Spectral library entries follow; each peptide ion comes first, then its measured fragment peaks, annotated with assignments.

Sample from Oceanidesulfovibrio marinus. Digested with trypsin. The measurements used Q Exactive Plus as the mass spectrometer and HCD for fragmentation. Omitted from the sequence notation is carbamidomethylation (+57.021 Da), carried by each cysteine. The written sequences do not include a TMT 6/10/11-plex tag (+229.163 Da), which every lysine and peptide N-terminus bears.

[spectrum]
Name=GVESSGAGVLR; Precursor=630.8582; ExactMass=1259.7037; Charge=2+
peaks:
120.081;6
133.061;6
136.076;8
157.710;8
157.718;6
158.092;7 y(1)-NH3
175.119;56 y(1)
230.170;44 intact tag
271.176;14 y(2)-NH3
287.191;8 b(1)
315.259;8
343.254;35
356.184;33
358.263;7 a(2)
376.275;22
386.260;9 b(2)
391.703;31
451.239;6
459.312;8
463.306;7
515.302;10 b(3)
523.311;7
529.759;7
534.344;9
559.302;8
583.303;8
598.875;9
599.371;100
621.855;18 p-H2O 2+
746.414;10 y(8)
782.396;6
811.451;9
874.446;20 b(8)
973.515;18 b(9)
1031.545;8
1086.597;8 b(10)
1102.583;16
1103.587;16
1105.592;15
1106.593;23
Estimated confidence: very high, 99%

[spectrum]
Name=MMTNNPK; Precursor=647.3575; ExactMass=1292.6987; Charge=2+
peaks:
110.072;5
133.043;5
133.061;6
161.834;9
161.842;8
170.117;7
173.149;6
175.119;9
175.156;5
176.159;6
188.159;5
220.181;10
230.170;100 intact tag
248.180;6
333.215;18 a(1)
361.210;48 b(1)
376.275;17 y(1)
385.258;5
464.255;7 a(2)
473.328;87 y(2)
492.250;29 b(2)
583.360;7
587.371;14 y(3)
593.298;13 b(3)
624.850;5
625.341;9
638.351;19 p-H2O 2+
638.844;57 p-NH3 2+
701.414;12 y(4)
707.340;18 b(4)
793.388;9 a(5)
802.462;23 y(5)
821.384;43 b(5)
933.502;24 y(6)
1064.543;15
1118.553;5
1119.558;7
1135.579;33
1136.580;42
1139.589;32
Estimated confidence: very high, 99%

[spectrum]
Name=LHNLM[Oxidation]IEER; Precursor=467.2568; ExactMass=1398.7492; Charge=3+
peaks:
110.071;20 H immonium
120.081;32
136.075;35
159.076;15
175.119;30 y(1)
183.113;11
226.662;25
230.170;31 intact tag
240.660;32 b(2) 2+
248.180;8
283.684;10
297.681;100 b(3) 2+
301.140;8
304.161;30 y(2)
331.712;23
340.225;18
343.253;26 b(1)
354.223;21 b(4) 2+
376.275;27
376.548;10
427.741;13 b(5) 2+
433.203;20 y(3)
433.297;9
440.248;12
445.924;15 p-CH4SO 3+
446.579;9
473.327;10
477.323;9
480.312;42 b(2)
497.328;15
544.329;8
544.925;10
546.287;36 y(4)
564.319;8
592.350;7
594.355;16 b(3)
629.324;33 y(5)-CH4SO
660.391;7
693.322;14 y(5)
742.408;9 y(6)-CH4SO
Estimated confidence: very high, 99%

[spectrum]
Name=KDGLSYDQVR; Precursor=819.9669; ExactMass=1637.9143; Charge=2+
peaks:
155.126;7
159.133;6
175.119;64 y(1)
204.985;10
204.997;6
205.122;7
220.231;8
230.170;31 intact tag
274.187;5 y(2)
376.275;15
384.234;6 y(3)-H2O
402.245;100 y(3)
451.265;7
486.303;13
489.360;5
587.427;14 b(1)
619.345;15 b(7) 2+
660.336;5
683.373;16 b(8) 2+
702.454;64 b(2)
732.906;11 b(9) 2+
740.901;5
741.907;6
742.905;10
776.402;12
789.947;15
802.403;5
803.409;14
810.961;34 p-H2O 2+
811.457;51 p-NH3 2+
937.473;50 y(8)
1052.498;7 y(9)
1153.510;7
1237.681;40 b(7)
1365.745;5 b(8)
1464.806;9 b(9)
1480.808;12
1481.803;15
1482.806;18
1484.805;28
Estimated confidence: very high, 99%

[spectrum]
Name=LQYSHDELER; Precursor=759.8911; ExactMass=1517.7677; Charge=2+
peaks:
149.045;21
167.055;30
175.119;59 y(1)
220.282;9
221.084;12
225.043;18
230.170;52 intact tag
239.095;27
281.051;13
299.061;100
301.058;20
315.259;15 a(1)
343.254;31 b(1)
345.196;14
355.069;27
359.028;49
359.212;21
361.026;12
376.275;12
415.036;22
417.034;11
417.245;14 y(3)
429.089;11
430.089;11
471.311;14 b(2)
487.251;8 b(6) 2+
522.276;10
546.288;36 y(4)
551.772;23 b(7) 2+
608.312;8 b(8) 2+
672.836;9 b(9) 2+
695.421;17
750.890;17 p-H2O 2+
751.382;24 p-NH3 2+
973.493;27 b(6)
1048.469;11 y(8)
1176.531;11 y(9)
1344.660;12 b(9)
1360.649;9
1361.654;18
Estimated confidence: very high, 99%

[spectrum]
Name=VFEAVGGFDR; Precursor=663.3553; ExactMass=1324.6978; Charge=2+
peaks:
120.081;23 F immonium
136.076;19
158.092;10 y(1)-NH3
159.092;16
173.128;10
175.119;100 y(1)
201.123;15
230.170;71 intact tag
248.180;20
273.119;16 y(2)-NH3
282.123;17
301.243;28 a(1)
314.207;13
329.238;42 b(1)
376.275;39
379.209;12
414.727;21
450.246;11
463.307;14
476.307;13 b(2)
491.302;12
561.290;11
605.348;20 b(3)
619.361;15
653.857;24
676.386;26 b(4)
690.397;19
721.361;19 y(7)
757.412;11
775.455;18 b(5)
786.409;12
828.448;12
850.403;10 y(8)
889.497;11 b(7)
899.489;18
997.473;35 y(9)
1151.592;22 b(9)
1167.580;19
1168.581;28
1171.588;16
Estimated confidence: very high, 99%